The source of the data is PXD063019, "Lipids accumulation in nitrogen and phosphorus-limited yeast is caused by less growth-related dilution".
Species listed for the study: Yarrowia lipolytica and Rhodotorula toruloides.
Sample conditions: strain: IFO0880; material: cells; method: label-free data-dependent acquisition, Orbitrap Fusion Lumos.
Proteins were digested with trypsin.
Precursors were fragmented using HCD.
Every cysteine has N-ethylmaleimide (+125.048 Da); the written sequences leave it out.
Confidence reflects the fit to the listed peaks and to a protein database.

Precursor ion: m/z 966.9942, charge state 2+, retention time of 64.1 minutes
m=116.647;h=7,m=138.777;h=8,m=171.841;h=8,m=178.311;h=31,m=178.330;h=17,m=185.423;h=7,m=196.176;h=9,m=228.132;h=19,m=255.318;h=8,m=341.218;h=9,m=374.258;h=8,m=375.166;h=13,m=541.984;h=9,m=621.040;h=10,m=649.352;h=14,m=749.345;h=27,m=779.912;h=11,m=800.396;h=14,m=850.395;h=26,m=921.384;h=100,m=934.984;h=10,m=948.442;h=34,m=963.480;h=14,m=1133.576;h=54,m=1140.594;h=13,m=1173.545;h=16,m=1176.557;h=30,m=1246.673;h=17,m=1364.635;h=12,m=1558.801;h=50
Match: AGVM[Oxidation]PSQIGIITPYEGQR (highly likely, 90%)
Mods: oxidation on M4 | Molecular formula: C84H137N23O27S | Theoretical neutral mass: 1931.9775 Da | Explained intensity: 42% | Backbone bonds with an ion: 7 of 17
Marked peaks: y(6) (749.345), y(7) (850.395), y(8) (963.480), y(10) (1133.576), y(11) (1246.673), y(14) (1558.801), y(14)(2+) (779.912), b(3) (228.132), b(4) (375.166), b(8) (800.396), precursor-64(2+) (934.984)